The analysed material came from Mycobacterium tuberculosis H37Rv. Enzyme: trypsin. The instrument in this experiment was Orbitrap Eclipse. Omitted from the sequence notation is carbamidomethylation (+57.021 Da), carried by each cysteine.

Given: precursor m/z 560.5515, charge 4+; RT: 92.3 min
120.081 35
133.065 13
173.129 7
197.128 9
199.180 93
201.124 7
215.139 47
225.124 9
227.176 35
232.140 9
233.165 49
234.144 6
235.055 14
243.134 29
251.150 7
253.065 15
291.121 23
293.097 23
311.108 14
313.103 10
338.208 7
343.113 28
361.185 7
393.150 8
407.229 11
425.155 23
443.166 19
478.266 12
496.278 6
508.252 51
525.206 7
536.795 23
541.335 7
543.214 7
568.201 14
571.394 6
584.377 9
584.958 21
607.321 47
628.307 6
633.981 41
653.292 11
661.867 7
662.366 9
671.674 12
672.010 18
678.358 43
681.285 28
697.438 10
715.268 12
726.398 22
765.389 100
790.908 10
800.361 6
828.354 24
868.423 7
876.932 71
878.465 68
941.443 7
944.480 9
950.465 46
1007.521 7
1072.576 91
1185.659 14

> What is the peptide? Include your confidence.
1. IILFGDEEHLPYDRPPLSK, 99%

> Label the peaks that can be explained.
mz,ion
199.180,a2
1072.576,y9
876.932,y15++
950.465,y16++
633.981,y16+++
227.176,b2
120.081,immonium F
536.795,y9++
584.958,y15+++
672.010,y17+++ M+1
1185.659,y10
671.674,y17+++
790.908,y13++
697.438,y6
662.366,y11++ M+1
868.423,y15-NH3++
661.867,y11++
541.335,y5
234.144,y2
Likely interfering peptide: ELLSAVFEGR (2+), giving y2 232.140, b2 243.134, y3 361.185, y4 508.252, y5 607.321, y6 678.358, y7 765.389